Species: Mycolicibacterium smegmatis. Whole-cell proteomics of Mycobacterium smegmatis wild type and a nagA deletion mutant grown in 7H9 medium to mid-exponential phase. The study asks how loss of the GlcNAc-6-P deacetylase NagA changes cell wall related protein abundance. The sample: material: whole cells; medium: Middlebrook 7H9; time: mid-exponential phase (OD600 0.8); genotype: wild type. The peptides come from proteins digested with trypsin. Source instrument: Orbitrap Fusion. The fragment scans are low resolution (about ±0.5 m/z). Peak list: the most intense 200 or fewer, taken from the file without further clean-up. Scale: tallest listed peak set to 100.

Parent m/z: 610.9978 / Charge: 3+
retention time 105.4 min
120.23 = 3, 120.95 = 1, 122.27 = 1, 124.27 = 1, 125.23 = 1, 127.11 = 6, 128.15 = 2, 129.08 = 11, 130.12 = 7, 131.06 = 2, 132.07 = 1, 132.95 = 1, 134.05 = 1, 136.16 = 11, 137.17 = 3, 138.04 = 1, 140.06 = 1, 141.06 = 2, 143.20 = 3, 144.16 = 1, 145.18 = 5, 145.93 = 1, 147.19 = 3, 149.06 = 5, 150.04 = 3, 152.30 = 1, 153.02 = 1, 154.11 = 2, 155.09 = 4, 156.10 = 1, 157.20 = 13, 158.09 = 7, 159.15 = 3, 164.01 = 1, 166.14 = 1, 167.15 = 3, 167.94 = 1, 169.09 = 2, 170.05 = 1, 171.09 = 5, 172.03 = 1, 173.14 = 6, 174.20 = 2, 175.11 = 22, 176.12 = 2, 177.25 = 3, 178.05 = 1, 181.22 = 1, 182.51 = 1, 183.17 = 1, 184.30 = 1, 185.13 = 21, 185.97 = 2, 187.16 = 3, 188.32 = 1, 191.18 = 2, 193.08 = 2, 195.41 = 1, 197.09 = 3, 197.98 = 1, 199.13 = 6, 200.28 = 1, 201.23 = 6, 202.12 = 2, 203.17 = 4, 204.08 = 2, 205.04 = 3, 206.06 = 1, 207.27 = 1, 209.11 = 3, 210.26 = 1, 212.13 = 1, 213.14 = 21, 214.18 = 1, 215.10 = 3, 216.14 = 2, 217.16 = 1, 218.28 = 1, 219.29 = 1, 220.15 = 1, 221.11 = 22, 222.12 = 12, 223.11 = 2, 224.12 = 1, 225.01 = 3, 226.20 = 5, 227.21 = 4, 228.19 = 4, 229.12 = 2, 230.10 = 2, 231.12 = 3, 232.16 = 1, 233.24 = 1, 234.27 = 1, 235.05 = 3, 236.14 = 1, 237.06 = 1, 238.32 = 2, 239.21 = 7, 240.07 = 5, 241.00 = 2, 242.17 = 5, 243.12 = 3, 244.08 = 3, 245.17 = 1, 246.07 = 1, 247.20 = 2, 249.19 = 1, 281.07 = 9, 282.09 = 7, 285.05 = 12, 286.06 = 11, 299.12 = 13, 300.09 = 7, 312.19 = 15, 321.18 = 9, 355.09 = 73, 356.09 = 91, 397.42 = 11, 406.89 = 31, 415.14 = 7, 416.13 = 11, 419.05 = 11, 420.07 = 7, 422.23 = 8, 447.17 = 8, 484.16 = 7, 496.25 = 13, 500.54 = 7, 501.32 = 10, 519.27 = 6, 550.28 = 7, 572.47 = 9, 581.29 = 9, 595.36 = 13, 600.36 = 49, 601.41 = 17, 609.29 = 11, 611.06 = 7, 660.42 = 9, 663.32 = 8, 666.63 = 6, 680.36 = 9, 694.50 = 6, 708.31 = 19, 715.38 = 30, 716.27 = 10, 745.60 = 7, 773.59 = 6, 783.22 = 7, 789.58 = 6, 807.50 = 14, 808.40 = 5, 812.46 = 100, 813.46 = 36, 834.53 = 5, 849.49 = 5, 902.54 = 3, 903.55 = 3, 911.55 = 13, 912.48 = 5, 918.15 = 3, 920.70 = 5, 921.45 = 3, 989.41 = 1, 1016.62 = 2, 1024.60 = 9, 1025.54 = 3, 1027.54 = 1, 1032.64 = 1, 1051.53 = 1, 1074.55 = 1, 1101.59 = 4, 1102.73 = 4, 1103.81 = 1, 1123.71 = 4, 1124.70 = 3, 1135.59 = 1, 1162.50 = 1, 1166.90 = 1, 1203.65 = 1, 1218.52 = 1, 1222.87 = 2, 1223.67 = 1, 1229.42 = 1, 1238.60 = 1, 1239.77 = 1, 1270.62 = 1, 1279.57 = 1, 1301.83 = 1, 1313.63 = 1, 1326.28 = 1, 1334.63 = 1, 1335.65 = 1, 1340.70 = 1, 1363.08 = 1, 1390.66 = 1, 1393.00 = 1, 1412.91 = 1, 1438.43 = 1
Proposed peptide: LAGFGYVVLVPDVYYR
Estimated probability: 98%
Other candidates: none in contention
PTMs: none
Theoretical neutral mass: 1829.9716 Da
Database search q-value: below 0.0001
From protein: Hydrolase (MSMEG_2669, A0QVR8)
Protein's organism: Mycolicibacterium smegmatis
Peak annotations: 175.11 y1; 501.32 y3; 600.36 y4; 715.38 y5; 812.46 y6; 406.89 y6²⁺; 911.55 y7; 1024.60 y8; 1123.71 y9; 185.13 b2; 242.17 b3; 708.31 b7; 807.50 b8; 920.70 b9; 321.18 y2-NH3; 167.15 b2-H2O; 902.54 b9-H2O; 157.20 a2 or y1-H2O; 120.23 immonium F; 136.16 immonium Y; 601.41 y4 iso1; 716.27 y5 iso1; 808.40 b8 iso1; 813.46 y6 iso1; 912.48 y7 iso1; 1025.54 y8 iso1; 1124.70 y9 iso1